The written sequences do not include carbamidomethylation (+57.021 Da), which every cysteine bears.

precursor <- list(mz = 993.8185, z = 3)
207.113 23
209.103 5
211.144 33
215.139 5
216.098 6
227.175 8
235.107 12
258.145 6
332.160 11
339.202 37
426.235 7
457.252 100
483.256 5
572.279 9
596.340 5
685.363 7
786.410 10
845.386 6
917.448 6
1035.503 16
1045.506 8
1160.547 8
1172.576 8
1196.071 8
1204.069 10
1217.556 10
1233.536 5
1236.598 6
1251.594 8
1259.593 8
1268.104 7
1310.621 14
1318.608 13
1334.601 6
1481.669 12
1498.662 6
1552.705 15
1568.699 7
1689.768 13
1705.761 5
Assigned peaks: 457.25 [y4], 339.20 [internal-PIQ], 211.14 [internal-PI], 207.11 [a2], 1552.71 [y14], 1318.61 [y12], 1689.77 [y15], 1481.67 [y13], 235.11 [b2], 332.16 [b3], 1217.56 [y11], 786.41 [y7], 1204.07 [y22^2+], 572.28 [y5], 1045.51 [y9], 1196.07 [b22-NH3^2+], 1259.59 [y23-NH3^2+], 426.24 [internal-PIQS], 685.36 [y6], 1268.10 [y23^2+], 216.10 [internal-QS], 845.39 [y15^2+], 258.15 [internal-SGI], 917.45 [y8], 596.34 [internal-PIQSGI], 215.14 [internal-TI], 483.26 [internal-PIQSG], 209.10 [internal-HA]
Assignment: YAPIQSGIM[+15.9949]VTIHAYTGDQMTLDGPQR
Confidence: 99%
Modified residues: oxidation on M9; Cleavages seen: 15 of 26; Source protein: Glyceraldehyde-3-phosphate dehydrogenase (gap, C7GDN3); Organism: Roseburia intestinalis; Measured neutral mass: 2978.434 Da; Order taken from the database: Y1-A2, S6-I12, G17-D18, G24-R27

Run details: The sample was taken from Roseburia intestinalis L1-82. Sample details: strain: L1-82; genome: PRJNA30005; medium: YCFA with 0.5% glucose; time: mid-exponential phase. The sample was digested using trypsin. The fragmentation method was HCD, and the measurements were made on Q Exactive.